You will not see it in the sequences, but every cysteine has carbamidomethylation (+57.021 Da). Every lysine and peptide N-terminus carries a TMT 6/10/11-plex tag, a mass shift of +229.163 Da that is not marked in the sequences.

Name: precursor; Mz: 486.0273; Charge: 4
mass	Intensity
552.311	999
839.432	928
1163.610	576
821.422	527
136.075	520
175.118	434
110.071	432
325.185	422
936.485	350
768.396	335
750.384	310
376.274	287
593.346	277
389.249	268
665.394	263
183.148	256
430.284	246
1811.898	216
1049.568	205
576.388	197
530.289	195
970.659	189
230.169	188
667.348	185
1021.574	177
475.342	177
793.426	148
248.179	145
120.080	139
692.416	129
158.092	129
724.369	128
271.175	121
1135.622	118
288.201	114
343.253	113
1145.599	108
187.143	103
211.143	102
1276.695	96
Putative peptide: YHHTAPINLLYTLR (0.99)
Molecular formula: C88[13C]4H142N23[15N]O22
Monoisotopic mass: 1940.0835 Da
Matched intensity: 77%
Backbone bonds with an ion: 12 of 13
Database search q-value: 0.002
Taxon: Nematostella vectensis
Residues the ladder does not order: Y1-H2
Assigned peaks:
552.311 y4
839.432 b5
1163.610 b8
821.422 b5-H2O
136.075 imm. Y
175.118 y1
110.071 imm. H
325.185 PIN internal
936.485 b6
768.396 b4
750.384 b4-H2O
389.249 y3
665.394 y5
183.148 PI-CO internal
1049.568 b7
530.289 b2
230.169 whole tag
667.348 b3
1021.574 a7
158.092 y1-NH3
271.175 y2-NH3
1135.622 a8
288.201 y2
1145.599 b8-H2O
211.143 PI internal
1276.695 b9

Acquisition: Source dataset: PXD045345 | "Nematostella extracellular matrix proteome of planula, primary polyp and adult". The sample derives from Nematostella vectensis. Recorded for this sample: material: decellularized mesoglea (extracellular matrix). Cleavage enzyme: trypsin. The peptides were measured on Q Exactive.